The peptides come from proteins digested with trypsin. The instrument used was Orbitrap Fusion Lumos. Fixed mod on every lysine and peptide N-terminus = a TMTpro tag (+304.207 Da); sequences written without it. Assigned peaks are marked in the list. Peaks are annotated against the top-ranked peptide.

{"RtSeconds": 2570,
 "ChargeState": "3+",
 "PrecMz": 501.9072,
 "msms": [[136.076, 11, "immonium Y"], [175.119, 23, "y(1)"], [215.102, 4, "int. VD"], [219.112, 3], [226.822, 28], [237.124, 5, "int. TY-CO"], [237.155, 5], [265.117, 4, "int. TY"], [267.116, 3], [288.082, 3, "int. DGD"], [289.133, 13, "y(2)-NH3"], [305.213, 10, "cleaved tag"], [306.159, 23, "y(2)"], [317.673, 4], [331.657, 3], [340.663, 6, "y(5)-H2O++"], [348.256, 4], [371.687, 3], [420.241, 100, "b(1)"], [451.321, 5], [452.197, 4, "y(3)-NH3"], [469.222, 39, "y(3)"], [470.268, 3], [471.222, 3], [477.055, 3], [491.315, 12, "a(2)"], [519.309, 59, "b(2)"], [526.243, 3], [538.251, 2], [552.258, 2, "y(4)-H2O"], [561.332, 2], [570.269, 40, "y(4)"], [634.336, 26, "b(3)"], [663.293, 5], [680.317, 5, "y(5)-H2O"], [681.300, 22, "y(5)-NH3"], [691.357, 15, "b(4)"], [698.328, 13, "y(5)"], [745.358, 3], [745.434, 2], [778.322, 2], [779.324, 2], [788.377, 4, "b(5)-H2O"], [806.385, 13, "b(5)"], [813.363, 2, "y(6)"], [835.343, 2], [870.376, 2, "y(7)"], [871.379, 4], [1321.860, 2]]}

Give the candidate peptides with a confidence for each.
DVDGDQTYMR - near certain, 99%

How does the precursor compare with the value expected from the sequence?
Calculated m/z 501.9071 implies an error of +0.1 ppm.

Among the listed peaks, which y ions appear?
y1, y2, y3, y4, y5, y6 and y7.

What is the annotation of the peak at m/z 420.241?
m/z 420.241: b(1), the first residue (D), charge 1+.

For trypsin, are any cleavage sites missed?
The peptide contains none.